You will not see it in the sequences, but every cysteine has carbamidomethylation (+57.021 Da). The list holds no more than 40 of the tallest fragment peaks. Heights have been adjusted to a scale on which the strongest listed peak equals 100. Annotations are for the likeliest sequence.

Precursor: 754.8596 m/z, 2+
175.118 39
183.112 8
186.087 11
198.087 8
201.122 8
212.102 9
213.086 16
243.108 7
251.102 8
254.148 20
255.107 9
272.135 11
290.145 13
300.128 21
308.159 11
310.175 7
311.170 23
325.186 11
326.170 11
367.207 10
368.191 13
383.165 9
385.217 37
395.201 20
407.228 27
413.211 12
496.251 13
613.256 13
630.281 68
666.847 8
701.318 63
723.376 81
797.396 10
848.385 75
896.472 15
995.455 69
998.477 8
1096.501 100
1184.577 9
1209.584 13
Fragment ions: y_1 175.118, y_2 290.145, y_5 630.281, y_6 701.318, y_7 848.385, y_8 995.455, y_9 1096.501, y_10 1209.584, b_3 186.087, b_4 243.108, b_5 300.128, b_6 413.211, y_2-H2O 272.135, y_5-NH3 613.256, b_6-H2O 395.201, b_7-H2O 496.251, a_6 385.217, internal PN 212.102
Best match: GGAGGLTFFAPNEDR
Probability correct: 99%
Other contenders: none found
Modified residues: none
Calculated monoisotopic mass: 1507.7056 Da
Precursor error: -0.6 ppm
Cleavages seen: 10 of 14
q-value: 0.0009

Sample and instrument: Peptides were produced with trypsin as the protease. Instrument of acquisition: Q Exactive.